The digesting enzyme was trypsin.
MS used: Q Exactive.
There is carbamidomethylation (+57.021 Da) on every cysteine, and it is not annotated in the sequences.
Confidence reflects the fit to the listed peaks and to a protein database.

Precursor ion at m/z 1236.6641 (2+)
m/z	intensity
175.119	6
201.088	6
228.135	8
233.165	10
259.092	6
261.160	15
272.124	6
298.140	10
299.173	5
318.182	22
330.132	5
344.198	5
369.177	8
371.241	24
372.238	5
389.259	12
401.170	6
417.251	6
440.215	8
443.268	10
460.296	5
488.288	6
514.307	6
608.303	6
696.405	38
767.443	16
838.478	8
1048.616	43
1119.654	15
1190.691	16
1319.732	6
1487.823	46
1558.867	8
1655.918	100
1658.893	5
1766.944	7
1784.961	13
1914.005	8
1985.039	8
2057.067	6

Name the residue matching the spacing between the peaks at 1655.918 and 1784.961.
Measured gap 129.043 versus residue mass 129.043: a match to glutamate (E).

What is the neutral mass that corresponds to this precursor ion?
2471.314 Da, obtained as 2 × (m/z − 1.00728).

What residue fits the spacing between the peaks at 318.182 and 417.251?
The step is 99.069; valine (V) has residue mass 99.068 and matches it.

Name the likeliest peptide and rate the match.
1. FLGVAAEEPAPAEAAPLAAPVEPVR - 99%

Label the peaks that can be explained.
{"175.119": "y1 +R", "371.241": "y3 +PV", "696.405": "y6 +PVE", "767.443": "y7 +A", "838.478": "y8 +A", "1048.616": "y10 +PL", "1119.654": "y11 +A", "1190.691": "y12 +A", "1319.732": "y13 +E", "1487.823": "y15 +PA", "1558.867": "y16 +A", "1655.918": "y17 +P", "1784.961": "y18 +E", "1914.005": "y19 +E", "1985.039": "y20 +A", "261.160": "b2 +FL", "318.182": "b3 +G", "417.251": "b4 +V", "488.288": "b5 +A", "1766.944": "y18-H2O", "233.165": "a2", "460.296": "a5", "201.088": "internal-AE", "228.135": "internal-GVA", "259.092": "internal-EE", "272.124": "internal-AAE", "298.140": "internal-EPA", "299.173": "internal-GVAA", "330.132": "internal-AEE", "369.177": "internal-APAE", "401.170": "internal-AAEE", "440.215": "internal-PAEAA"}